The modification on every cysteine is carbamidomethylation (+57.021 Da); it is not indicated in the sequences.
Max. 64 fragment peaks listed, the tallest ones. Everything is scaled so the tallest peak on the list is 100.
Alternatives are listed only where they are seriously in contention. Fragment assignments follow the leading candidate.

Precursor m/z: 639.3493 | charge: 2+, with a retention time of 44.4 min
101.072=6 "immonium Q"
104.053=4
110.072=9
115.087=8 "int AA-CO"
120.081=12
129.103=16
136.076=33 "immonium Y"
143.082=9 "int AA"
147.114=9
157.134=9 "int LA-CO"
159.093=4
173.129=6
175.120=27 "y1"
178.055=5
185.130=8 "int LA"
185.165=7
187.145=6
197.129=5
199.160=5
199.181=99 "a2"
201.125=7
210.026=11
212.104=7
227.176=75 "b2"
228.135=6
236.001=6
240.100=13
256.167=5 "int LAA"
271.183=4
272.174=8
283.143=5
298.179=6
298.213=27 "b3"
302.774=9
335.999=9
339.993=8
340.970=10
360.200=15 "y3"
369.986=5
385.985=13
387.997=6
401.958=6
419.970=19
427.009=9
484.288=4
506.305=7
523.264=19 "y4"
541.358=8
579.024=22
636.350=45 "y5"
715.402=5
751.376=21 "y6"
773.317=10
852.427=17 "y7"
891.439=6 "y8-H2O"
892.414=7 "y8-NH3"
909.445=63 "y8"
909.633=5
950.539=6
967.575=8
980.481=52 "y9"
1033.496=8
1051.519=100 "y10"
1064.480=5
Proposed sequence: LLAAGTDLYGQR (0.99)
PTMs: none
Molecular formula: C56H92N16O18
Precursor mass error: +5.1 ppm
Matched intensity: 66%
Backbone bonds with an ion: 9 of 11
Measured neutral mass: 1276.684 Da

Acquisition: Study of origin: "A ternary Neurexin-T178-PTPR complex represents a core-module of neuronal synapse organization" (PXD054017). Species listed for the study: Mus musculus and Rattus norvegicus. The digestion used trypsin. Frag. method: HCD.